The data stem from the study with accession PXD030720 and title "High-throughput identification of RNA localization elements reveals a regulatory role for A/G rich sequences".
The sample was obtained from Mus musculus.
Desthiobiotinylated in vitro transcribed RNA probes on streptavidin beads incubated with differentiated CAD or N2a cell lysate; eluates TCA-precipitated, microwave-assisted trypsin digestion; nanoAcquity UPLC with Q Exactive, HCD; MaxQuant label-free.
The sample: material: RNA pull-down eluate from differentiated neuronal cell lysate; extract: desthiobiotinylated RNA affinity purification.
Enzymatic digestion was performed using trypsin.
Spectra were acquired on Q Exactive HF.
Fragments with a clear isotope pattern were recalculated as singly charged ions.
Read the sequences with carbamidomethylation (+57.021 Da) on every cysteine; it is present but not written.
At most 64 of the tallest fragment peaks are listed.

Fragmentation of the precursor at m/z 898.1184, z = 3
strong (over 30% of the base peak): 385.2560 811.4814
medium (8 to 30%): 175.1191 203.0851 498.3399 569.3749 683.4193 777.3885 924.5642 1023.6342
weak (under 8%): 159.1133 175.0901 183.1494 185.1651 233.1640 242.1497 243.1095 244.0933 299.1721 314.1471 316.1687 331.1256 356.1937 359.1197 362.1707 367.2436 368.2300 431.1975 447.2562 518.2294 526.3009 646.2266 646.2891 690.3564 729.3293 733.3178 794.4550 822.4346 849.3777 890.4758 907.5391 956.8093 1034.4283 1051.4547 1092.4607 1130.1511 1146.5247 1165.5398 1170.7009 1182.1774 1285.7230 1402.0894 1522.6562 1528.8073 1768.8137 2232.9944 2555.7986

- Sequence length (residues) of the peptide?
  Length: 25 residues.

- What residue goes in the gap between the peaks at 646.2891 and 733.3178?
  With a residue mass of 87.0320, serine (S) matches the gap of 87.0287.

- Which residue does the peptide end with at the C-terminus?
  It is arginine (R).

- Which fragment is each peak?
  {"y1": 175.1191, "y3": 385.2560, "y4": 498.3399, "y5": 569.3749, "y6": 683.4193, "y7": 811.4814, "y8": 924.5642, "y9": 1023.6342, "y10": 1170.7009, "y11": 1285.7230, "y13": 1528.8073, "b2": 203.0851, "b3": 316.1687, "b4": 431.1975, "b5": 518.2294, "b7": 646.2891, "b8": 733.3178, "b11": 1051.4547, "b15": 1522.6562, "y3-H2O": 367.2436, "y3-NH3": 368.2300, "y7-NH3": 794.4550, "y8-NH3": 907.5391, "b11-NH3": 1034.4283, "b12-H2O": 1146.5247, "a2": 175.0901, "IQ internal": 242.1497, "QN internal": 243.1095, "DQ internal": 244.0933, "NAI internal": 299.1721, "QNA internal": 314.1471, "DSGA internal": 331.1256, "IQN internal": 356.1937, "DQD internal": 359.1197, "DFV internal": 362.1707}

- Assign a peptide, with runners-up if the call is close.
  AMIDSGASGNFIDQDFVIQNAIPLR
Probability correct: 99%

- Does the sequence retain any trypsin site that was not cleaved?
  No.

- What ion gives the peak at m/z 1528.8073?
  The ion y13 accounts for m/z 1528.8073: the last 13 residues (DQDFVIQNAIPLR), charge 1+.

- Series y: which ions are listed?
  y1, y3, y4, y5, y6, y7, y8, y9, y10, y11 and y13.

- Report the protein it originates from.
  Retrotransposon-derived protein PEG10 (Peg10, Q7TN75), residues 418 to 442.